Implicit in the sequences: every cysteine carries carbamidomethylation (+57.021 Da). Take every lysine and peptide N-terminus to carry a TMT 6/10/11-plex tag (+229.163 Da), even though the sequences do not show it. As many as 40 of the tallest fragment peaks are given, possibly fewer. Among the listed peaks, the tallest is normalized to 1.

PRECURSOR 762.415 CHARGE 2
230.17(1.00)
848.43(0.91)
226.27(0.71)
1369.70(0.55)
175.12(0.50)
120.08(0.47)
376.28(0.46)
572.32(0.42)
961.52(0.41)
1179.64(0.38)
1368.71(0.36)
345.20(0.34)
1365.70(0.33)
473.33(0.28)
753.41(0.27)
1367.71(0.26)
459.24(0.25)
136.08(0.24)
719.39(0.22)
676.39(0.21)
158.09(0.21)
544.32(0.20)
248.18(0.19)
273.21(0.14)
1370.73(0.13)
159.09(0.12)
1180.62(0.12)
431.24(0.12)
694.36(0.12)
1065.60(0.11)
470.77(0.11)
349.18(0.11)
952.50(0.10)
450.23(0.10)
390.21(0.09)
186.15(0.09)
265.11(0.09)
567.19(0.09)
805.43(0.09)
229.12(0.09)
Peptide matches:
* DNLFEIITSSR - very likely
* DNLFEIVTTSR - long shot
The fragments do not clearly separate these candidates.
PTMs: only the fixed ones; Elemental formula: C64[13C]4H111N16[15N]O22; Cleavages seen: 9 of 10; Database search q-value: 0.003; Taxon: Homo sapiens; Observed mass: 1522.815 Da
Ion assignments, assuming the first:
imm F: 120.08
y1-NH3+: 158.09
y1+: 175.12
cleaved tag: 230.17
b1+: 345.20
y3+: 349.18
a2+: 431.24
y4+: 450.23
b2+: 459.24
a3+: 544.32
b3+: 572.32
y6+: 676.39
b4+: 719.39
precursor-H2O++: 753.41
y7+: 805.43
b5+: 848.43
y8+: 952.50
b6+: 961.52
y9+: 1065.60
y10+: 1179.64

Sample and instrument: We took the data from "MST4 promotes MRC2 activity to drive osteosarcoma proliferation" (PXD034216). Material from Homo sapiens was analysed. Conditions of this sample: strain: SaOS-2; material: osteosarcoma cells; tmt mix: MST4 overexpression and empty vector control, three replicates each. The peptides come from proteins digested with trypsin. Spectra were acquired by HCD fragmentation; the instrument was Orbitrap Fusion.